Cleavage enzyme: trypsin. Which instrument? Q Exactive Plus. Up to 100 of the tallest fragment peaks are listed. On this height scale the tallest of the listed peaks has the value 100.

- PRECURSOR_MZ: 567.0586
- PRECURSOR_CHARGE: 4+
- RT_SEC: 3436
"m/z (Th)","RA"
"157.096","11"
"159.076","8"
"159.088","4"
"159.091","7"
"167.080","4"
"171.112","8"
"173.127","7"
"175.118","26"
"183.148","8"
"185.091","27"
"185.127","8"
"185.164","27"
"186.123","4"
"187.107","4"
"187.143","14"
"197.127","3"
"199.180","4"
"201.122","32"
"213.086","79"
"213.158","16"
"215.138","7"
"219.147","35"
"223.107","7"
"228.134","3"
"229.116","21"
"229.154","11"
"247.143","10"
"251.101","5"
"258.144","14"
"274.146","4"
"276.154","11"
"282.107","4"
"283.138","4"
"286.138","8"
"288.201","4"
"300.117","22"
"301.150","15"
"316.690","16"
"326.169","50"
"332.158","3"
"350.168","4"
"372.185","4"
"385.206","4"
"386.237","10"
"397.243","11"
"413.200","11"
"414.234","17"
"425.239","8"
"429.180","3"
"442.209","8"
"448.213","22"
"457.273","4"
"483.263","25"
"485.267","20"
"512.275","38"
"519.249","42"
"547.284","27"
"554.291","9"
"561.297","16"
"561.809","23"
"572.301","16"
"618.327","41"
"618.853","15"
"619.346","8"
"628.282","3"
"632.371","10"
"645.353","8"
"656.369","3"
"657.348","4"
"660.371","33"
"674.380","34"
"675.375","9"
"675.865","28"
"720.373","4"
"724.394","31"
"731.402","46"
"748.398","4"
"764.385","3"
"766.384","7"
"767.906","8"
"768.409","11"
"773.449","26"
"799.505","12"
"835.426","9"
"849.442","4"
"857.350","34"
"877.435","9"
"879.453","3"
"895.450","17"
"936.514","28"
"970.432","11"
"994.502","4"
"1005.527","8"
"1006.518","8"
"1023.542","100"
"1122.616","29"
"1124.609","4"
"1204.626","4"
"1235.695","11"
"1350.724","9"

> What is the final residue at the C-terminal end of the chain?
K = lysine.

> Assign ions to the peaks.
y2 (276.15); y4 (561.30); y5 (674.38); y6 (773.45); y7 (936.51); y8 (1023.54); y8^2+ (512.28); y9 (1122.62); y9^2+ (561.81); y10 (1235.70); y11 (1350.72); y11^2+ (675.87); y12^2+ (724.39); y12^3+ (483.26); y13^2+ (767.91); b2 (247.14); b5 (547.28); b5^2+ (274.15); b6 (660.37); b7 (731.40); b11^2+ (572.30); y2-18 (258.14); y5-18 (656.37); y5-17 (657.35); y8-18 (1005.53); y8-17 (1006.52); a2 (219.15); a6 (632.37); int. SP-28 (157.10); int. AS (159.08); int. SP-18 (167.08); int. SP (185.09); int. IA (185.13); int. LV-28 (185.16); int. KG (186.12); int. VS (187.11); int. DI-28 (201.12); int. PD (213.09); int. LV (213.16); int. SY-28 (223.11); int. DI (229.12); int. SY (251.10); int. SPD-18 (282.11); int. GDI (286.14); int. SPD (300.12); int. KGD (301.15); int. PDL (326.17); int. VSY-18 (332.16); int. VSY (350.17); int. SPDL (413.20); int. KGDI (414.23); int. PDLV (425.24); y13^2+ M+1 (768.41)

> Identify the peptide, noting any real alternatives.
FVKGDIASPDLVSYVLREEK
Estimated confidence: 0.99

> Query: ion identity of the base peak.
m/z 1023.542 represents y8, namely the last 8 residues (SYVLREEK), charge 1+.

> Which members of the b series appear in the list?
b2, b5, b6, b7 and b11.

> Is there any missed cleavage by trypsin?
2 left uncut: after K3 and R17.